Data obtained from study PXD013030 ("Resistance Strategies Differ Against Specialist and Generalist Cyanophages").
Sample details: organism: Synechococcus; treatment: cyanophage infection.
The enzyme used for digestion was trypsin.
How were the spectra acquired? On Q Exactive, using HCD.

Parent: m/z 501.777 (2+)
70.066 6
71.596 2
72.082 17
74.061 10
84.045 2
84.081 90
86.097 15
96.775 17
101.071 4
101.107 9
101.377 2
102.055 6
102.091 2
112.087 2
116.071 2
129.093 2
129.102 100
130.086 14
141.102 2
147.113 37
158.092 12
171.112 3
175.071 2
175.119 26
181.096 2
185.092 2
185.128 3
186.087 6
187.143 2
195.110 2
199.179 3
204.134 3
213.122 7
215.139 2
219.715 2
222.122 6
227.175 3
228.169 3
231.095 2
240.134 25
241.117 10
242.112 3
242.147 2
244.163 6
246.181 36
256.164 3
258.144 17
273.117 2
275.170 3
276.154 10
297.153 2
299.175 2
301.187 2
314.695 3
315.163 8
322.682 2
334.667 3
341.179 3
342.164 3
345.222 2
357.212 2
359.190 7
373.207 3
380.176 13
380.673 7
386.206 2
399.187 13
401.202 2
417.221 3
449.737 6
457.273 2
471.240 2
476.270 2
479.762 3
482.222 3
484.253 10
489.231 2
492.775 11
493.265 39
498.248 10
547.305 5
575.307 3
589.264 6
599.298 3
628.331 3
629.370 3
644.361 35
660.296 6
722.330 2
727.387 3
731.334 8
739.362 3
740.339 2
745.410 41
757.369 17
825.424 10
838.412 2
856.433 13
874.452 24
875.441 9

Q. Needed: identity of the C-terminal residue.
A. K, lysine.

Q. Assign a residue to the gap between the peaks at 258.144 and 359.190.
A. A difference of 101.046 is observed; it matches threonine (T), residue mass 101.048.

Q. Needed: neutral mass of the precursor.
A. 1001.539 Da, found by subtracting 1.00728 from the m/z and multiplying the difference by 2.

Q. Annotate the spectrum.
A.
y1 +K: 147.113
y2 +V: 246.181
y4 +TE: 476.270
y5 +A: 547.305
y6 +P: 644.361
y6 2+: 322.682
y7 +T: 745.410
y7 2+: 373.207
y8 +E: 874.452
b2 +KE: 258.144
b3 +T: 359.190
b6 +PAT: 628.331
b7 +E: 757.369
b8 +V: 856.433
y1-H2O: 129.102
y1-NH3: 130.086
y2-H2O: 228.169
y3-H2O: 357.212
y7-H2O: 727.387
b2-H2O: 240.134
b2-NH3: 241.117
b3-H2O: 341.179
b3-NH3: 342.164
b7-H2O: 739.362
b7-NH3: 740.339
a1: 101.107
p-H2O 2+: 492.775
p-NH3 2+: 493.265
internal ET: 231.095
internal ETPA: 399.187
internal ATEV: 401.202
imm P: 70.066
imm V: 72.082
imm T: 74.061
imm E-H2O: 84.045
imm K-NH3: 84.081
imm E: 102.055

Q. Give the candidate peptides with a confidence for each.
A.
  KETPATEVK | 99%

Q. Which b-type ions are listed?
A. b2, b3, b6, b7 and b8.

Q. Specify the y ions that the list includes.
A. y1, y2, y4, y5, y6, y7 and y8.

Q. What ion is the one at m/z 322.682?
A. m/z: 322.682 | Ion: y6 2+ | Description: the last 6 residues (PATEVK), charge 2+